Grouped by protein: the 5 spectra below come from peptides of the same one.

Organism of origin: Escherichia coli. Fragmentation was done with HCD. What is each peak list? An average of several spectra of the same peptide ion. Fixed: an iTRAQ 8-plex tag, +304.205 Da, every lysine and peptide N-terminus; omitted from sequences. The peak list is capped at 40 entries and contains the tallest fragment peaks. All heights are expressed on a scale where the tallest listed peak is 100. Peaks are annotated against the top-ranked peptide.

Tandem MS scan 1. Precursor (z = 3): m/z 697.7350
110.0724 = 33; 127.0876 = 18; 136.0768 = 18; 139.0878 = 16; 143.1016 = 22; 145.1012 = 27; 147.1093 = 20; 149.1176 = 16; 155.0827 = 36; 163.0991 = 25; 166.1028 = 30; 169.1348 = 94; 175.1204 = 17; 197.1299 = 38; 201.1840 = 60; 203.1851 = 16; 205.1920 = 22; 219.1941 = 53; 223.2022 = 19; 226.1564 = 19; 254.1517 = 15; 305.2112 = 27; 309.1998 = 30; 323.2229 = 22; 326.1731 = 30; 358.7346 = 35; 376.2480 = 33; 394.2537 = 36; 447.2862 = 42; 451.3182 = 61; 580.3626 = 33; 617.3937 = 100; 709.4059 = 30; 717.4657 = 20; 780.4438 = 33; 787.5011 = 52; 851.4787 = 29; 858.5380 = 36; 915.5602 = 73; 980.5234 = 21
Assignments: 617.3937 b4, 169.1348 internal-PV-CO, 915.5602 b8, 451.3182 y1, 787.5011 b6, 447.2862 b2, 197.1299 internal-PV, 155.0827 internal-GP, 858.5380 b7, 780.4438 y4, 580.3626 y2, 376.2480 b1, 326.1731 internal-PVE, 709.4059 y3, 851.4787 y5, 305.2112 cleaved tag, 980.5234 y6, 127.0876 internal-GP-CO, 254.1517 internal-GPV
Rank 1: AAVAVAAGPVEAAEEK (prob. 0.99)

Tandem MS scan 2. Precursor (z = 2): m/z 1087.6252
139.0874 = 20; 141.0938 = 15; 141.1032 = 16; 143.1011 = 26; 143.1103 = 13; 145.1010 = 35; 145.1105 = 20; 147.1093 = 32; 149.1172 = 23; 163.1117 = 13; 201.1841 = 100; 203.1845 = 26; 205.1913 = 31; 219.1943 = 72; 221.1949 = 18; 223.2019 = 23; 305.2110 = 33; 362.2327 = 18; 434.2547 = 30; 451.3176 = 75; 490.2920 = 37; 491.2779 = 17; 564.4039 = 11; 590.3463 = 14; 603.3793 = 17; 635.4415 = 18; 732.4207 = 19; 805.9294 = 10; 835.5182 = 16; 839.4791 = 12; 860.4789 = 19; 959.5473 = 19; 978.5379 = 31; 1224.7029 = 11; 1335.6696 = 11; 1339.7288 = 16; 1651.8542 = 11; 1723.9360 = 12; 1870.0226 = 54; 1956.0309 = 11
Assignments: 451.3176 y1, 305.2110 cleaved tag, 434.2547 b1, 635.4415 y3, 491.2779 b2, 1339.7288 b7, 835.5182 y5, 590.3463 b3, 1723.9360 b11, 1224.7029 b6, 564.4039 y2, 805.9294 b10(2+)
Rank 1: EGVSKDDAEALK (prob. 0.99)

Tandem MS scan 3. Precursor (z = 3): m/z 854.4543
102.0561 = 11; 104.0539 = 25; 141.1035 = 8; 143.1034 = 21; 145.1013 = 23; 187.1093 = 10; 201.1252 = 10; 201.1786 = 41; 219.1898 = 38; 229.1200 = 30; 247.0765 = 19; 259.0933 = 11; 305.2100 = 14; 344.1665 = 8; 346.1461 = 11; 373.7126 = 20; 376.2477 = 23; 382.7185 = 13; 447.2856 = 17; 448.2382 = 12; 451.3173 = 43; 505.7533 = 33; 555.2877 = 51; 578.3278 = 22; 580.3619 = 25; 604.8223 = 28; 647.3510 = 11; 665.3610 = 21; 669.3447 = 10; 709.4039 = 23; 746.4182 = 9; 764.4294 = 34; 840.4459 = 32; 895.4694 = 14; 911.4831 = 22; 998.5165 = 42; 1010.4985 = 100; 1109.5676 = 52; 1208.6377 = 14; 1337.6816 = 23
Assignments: 1010.4985 b7, 1109.5676 b8, 451.3173 y1, 998.5165 y6, 764.4294 b5, 840.4459 y4, 229.1200 internal-VE, 580.3619 y2, 104.0539 immonium M, 376.2477 b1, 1337.6816 b10, 709.4039 y3, 578.3278 b3, 911.4831 y5, 665.3610 b4, 247.0765 internal-MD, 447.2856 b2, 1208.6377 b9, 305.2100 cleaved tag, 895.4694 b6, 346.1461 internal-VMD, 259.0933 internal-EE, 647.3510 b4-H2O, 102.0561 immonium E, 201.1252 internal-IS, 187.1093 internal-SV, 746.4182 b5-H2O
Rank 1: AAMSVMDVVELISAMEEK (prob. 0.99)

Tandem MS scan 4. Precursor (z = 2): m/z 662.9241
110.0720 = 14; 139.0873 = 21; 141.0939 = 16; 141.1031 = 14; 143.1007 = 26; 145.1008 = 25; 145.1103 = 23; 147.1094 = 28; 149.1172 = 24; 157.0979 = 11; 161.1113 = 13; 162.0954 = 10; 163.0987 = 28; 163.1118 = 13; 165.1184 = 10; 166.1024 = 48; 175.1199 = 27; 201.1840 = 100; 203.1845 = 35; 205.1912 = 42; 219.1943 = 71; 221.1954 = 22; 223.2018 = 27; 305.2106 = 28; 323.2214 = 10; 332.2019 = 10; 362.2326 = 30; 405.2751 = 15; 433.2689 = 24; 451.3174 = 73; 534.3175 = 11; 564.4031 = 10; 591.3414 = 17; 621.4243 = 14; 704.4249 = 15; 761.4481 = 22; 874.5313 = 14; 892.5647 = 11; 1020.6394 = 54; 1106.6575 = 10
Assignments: 451.3174 y1, 362.2326 b1, 305.2106 cleaved tag, 433.2689 b2, 761.4481 b6, 591.3414 b4, 704.4249 b5, 405.2751 a2, 621.4243 y3, 874.5313 b7, 892.5647 y6, 534.3175 b3, 564.4031 y2
Rank 1: GATGLGLK (prob. 0.99)

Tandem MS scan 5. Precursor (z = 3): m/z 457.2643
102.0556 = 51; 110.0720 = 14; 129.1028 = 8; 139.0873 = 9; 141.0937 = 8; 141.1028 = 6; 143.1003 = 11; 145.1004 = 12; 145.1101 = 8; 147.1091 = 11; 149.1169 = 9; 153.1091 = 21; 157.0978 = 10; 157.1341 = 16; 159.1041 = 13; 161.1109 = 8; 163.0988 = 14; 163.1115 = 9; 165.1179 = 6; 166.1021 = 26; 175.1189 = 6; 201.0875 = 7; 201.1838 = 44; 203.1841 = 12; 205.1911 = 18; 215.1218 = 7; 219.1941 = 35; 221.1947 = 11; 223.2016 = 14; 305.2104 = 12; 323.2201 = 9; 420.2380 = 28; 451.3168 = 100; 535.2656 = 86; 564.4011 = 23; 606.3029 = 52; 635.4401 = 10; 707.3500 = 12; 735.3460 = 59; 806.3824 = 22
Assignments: 451.3168 y1, 535.2656 b2, 735.3460 b4, 606.3029 b3, 102.0556 immonium E, 420.2380 b1, 564.4011 y2, 806.3824 b5, 305.2104 cleaved tag, 707.3500 a4, 635.4401 y3, 201.0875 internal-AE
Rank 1: DDAEALK (prob. 0.99)

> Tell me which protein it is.
Large ribosomal subunit protein bL12 (rplL, P0A7K2).

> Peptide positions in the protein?
AAMSVMDVVELISAMEEK (13-30), AAVAVAAGPVEAAEEK (37-52), GATGLGLK (75-82), EGVSKDDAEALK (97-108), DDAEALK (102-108).

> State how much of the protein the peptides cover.
Residues covered: 54; residues in the protein: 121; coverage: 45%.